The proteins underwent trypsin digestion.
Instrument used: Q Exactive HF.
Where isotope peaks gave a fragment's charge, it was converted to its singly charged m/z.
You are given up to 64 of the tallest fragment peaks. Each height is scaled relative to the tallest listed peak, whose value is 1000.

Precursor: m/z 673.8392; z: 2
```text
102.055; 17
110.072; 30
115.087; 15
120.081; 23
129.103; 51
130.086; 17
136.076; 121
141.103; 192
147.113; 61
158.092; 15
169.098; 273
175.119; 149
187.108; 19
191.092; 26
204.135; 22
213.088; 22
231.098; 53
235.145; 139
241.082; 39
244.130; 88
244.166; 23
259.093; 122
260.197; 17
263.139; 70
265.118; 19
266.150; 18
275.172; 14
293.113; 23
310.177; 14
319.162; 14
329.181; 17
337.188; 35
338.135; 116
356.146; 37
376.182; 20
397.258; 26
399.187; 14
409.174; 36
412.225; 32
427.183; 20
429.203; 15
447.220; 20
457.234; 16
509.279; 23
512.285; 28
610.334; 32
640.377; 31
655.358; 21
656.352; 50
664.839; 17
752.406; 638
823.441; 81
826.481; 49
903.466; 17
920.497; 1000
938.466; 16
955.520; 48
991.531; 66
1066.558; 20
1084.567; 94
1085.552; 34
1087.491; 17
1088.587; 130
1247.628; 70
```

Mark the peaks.
m/z 102.055: a1
m/z 141.103: internal PA-CO
m/z 169.098: internal PA
m/z 231.098: a2
m/z 241.082: b2-H2O
m/z 244.130: y2
m/z 259.093: b2
m/z 266.150: internal PAP
m/z 337.188: internal PAPA
m/z 338.135: b3-H2O
m/z 356.146: b3
m/z 399.187: a4
m/z 409.174: b4-H2O
m/z 427.183: b4
m/z 655.358: y6
m/z 664.839: precursor-H2O^2
m/z 752.406: y7
m/z 823.441: y8
m/z 903.466: y9-NH3
m/z 920.497: y9
m/z 991.531: y10
m/z 1088.587: y11

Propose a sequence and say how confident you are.
- EEPAPAPSRPAPQ	0.98

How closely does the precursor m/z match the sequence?
m/z calculated: 673.8386. Resulting error: +0.9 ppm.